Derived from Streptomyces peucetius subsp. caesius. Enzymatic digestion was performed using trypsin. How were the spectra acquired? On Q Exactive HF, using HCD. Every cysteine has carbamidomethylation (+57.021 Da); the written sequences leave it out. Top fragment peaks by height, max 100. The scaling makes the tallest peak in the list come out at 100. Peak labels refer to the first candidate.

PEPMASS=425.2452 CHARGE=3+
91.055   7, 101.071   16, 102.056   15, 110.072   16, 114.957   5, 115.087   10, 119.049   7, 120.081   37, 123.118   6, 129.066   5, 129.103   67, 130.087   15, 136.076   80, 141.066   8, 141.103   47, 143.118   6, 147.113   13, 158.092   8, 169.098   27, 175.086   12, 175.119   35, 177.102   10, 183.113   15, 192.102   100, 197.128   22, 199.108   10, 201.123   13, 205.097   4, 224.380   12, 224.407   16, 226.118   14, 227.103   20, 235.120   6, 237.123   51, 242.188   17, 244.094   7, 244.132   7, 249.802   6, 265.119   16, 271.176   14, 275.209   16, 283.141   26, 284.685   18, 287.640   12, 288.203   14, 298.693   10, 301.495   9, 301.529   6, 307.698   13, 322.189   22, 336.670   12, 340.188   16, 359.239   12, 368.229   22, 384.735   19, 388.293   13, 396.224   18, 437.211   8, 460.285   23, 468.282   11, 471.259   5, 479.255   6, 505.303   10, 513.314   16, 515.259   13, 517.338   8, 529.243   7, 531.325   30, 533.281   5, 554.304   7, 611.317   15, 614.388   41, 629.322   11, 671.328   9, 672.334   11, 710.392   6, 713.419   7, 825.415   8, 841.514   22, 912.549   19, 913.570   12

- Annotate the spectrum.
  147.113 -> y1, 275.209 -> y2, 388.293 -> y3, 517.338 -> y4, 614.388 -> y5, 307.698 -> y5^2, 841.514 -> y8, 912.549 -> y9, 505.303 -> y10^2, 265.119 -> b2, 129.103 -> y1-H2O, 130.087 -> y1-NH3, 298.693 -> y5-H2O^2, 529.243 -> b6-H2O, 237.123 -> a2, 226.118 -> internal PAG, 283.141 -> internal PAGG, 340.188 -> internal LPE, 396.224 -> internal PAGGL, 468.282 -> internal PELK, 102.056 -> E immonium, 136.076 -> Y immonium

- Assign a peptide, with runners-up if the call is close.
    YTPAGGLPELKK: almost certain

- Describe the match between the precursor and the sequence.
  The calculated m/z comes out at 425.2432, for an error of +4.7 ppm.

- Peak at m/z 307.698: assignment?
  m/z 307.698, ion y5^2, the last 5 residues (PELKK), charge 2+.

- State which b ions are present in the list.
  b2.

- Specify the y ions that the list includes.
  y1, y2, y3, y4, y5, y8, y9 and y10.